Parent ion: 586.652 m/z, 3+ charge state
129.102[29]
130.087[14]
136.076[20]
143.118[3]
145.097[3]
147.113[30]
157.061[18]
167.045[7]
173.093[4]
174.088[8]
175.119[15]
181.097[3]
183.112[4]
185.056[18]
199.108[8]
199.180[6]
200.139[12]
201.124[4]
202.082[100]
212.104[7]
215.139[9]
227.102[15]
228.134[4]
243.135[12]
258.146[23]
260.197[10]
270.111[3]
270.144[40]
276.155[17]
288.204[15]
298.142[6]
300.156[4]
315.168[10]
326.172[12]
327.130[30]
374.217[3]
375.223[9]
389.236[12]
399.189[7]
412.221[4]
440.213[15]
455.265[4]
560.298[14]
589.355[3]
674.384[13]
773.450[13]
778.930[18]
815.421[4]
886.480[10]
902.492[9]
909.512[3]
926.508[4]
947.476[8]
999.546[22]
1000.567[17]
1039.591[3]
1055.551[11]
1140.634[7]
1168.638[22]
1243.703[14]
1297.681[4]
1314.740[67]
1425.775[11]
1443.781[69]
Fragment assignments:
- 147.113: y1
- 276.155: y2
- 389.236: y3
- 589.355: y5
- 1000.567: y9
- 1243.703: y11
- 1314.740: y12
- 1443.781: y13
- 778.930: y14^2
- 202.082: b2
- 315.168: b3
- 129.102: y1-18
- 130.087: y1-17
- 258.146: y2-18
- 1425.775: y13-18
- 185.056: b2-17
- 298.142: b3-17
- 174.088: a2
- 183.112: IS-18 internal
- 200.139: NI-28 internal
- 201.124: IS internal
- 212.104: PN internal
- 215.139: IE-28 internal
- 228.134: NI internal
- 243.135: IE internal
- 412.221: PNIS internal
Proposed peptide: SNIEASRPNISSLLEK (99%)
Modified residues: none | Molecular formula: C74H128N22O27 | Calculated mass: 1756.9319 Da | Explained intensity: 56% | Cleavages seen: 9 of 15 | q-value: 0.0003 | Source protein: Isochorismatase-like domain-containing protein (BJF96_g6706, A0A2J8BZ18) | Taxon: Verticillium dahliae | Observed mass: 1756.934 Da | Order not shown by the fragments: S1-N2, S6-R7, P8-S11, S12-L13

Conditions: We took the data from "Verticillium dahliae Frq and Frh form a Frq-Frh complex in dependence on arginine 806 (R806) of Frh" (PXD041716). The biological source of the sample is Verticillium dahliae JR2. Experimental condition: strain: JR2; material: mycelium; medium: simulated xylem medium; time: 2 days; extract: GFP pull-down eluate. The digestion used trypsin. Spectra from Q Exactive HF. Charge deconvolution was applied to those fragments whose charge was readable.